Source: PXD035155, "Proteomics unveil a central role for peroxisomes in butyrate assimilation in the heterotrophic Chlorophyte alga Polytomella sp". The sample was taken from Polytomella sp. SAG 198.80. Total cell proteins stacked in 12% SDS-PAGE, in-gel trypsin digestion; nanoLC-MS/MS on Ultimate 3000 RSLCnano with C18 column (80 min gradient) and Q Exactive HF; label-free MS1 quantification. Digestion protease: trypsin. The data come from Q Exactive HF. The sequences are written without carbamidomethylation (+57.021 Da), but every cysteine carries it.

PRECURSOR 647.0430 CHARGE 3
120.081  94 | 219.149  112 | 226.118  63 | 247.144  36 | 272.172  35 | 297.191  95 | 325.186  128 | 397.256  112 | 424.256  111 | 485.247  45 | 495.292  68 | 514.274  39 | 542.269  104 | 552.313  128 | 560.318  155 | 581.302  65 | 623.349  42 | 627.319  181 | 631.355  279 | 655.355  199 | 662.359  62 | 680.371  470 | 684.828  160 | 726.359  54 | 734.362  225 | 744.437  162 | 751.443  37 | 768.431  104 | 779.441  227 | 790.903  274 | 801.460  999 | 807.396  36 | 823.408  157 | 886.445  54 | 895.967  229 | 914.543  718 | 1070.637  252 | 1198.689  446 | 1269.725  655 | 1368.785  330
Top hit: VFPAGVVAGAGVLGLAYHIK (confident)
PTMs: none
Elemental formula: C93H147N23O22
Cleavages seen: 11 of 19
Protein: Transmembrane protein 14 (PPAR00522_LOCUS17973, A0A7S0YNV4)
Order taken from the database: V1-F2, P3-V6, G9-A10, G11-V12, H18-K20
Assignments: 397.26 (y3 +HIK) | 560.32 (y4 +Y) | 631.36 (y5 +A) | 744.44 (y6 +L) | 801.46 (y7 +G) | 914.54 (y8 +L) | 1070.64 (y10 +GV) | 1198.69 (y12 +GA) | 1269.73 (y13 +A) | 1368.79 (y14 +V) | 247.14 (b2 +VF) | 219.15 (a2) | 226.12 (int. PAG) | 325.19 (int. PAGV) | 424.26 (int. PAGVV) | 485.25 (int. LAYH) | 495.29 (int. PAGVVA) | 120.08 (imm. F)